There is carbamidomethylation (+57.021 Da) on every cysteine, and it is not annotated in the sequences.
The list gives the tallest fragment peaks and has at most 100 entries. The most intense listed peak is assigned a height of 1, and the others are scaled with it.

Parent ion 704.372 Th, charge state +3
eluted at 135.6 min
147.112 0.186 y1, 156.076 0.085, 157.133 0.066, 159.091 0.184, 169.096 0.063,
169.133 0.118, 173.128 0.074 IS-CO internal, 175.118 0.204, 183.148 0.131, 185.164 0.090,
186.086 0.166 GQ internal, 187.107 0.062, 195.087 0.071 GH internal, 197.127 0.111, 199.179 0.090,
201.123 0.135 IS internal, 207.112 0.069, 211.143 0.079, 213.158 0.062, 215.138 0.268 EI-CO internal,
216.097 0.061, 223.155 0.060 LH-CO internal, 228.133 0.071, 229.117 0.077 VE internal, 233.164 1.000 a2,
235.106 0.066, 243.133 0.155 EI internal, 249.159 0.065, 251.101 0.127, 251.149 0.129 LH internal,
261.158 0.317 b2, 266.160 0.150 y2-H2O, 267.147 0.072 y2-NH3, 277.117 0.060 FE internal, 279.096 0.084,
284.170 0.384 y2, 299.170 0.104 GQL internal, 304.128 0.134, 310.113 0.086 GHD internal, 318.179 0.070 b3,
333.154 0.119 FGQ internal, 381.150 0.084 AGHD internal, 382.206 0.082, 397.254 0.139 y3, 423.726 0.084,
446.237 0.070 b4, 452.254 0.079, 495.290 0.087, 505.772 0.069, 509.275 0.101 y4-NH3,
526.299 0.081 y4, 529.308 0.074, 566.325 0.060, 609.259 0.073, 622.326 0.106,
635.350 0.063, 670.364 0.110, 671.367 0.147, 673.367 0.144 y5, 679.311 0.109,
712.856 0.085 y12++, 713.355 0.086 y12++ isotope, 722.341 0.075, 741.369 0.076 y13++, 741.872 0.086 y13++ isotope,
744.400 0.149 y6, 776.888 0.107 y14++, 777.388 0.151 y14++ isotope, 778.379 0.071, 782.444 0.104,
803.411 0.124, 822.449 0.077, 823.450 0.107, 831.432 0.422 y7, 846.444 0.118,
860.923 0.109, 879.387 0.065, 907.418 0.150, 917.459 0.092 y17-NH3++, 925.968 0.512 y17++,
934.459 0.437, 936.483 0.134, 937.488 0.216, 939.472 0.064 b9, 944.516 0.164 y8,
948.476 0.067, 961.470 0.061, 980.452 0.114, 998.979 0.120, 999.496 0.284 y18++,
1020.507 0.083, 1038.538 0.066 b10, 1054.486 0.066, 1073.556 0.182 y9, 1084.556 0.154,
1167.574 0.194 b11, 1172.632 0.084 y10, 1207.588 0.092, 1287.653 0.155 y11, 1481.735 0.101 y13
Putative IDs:
1. LFGQLAGHDVEISAFELHK (0.99)
Chemical formula: C97H147N25O28; Calculated monoisotopic mass: 2110.0847 Da; Explained intensity: 56%; Cleavages seen: 18 of 18; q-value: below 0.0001; Protein match: Calpain-2 catalytic subunit (LOC115597147, A0A671YMV5); Species: Sparus aurata; Precursor neutral mass: 2110.094 Da; Residues the ladder does not order: none

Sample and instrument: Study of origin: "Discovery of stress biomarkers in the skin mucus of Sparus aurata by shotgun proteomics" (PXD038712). The sample analysed here came from Sparus aurata. Conditions of this sample: material: skin mucus; treatment: hypoxia. The protein sample was treated with trypsin for digestion. Spectra were acquired on Q Exactive.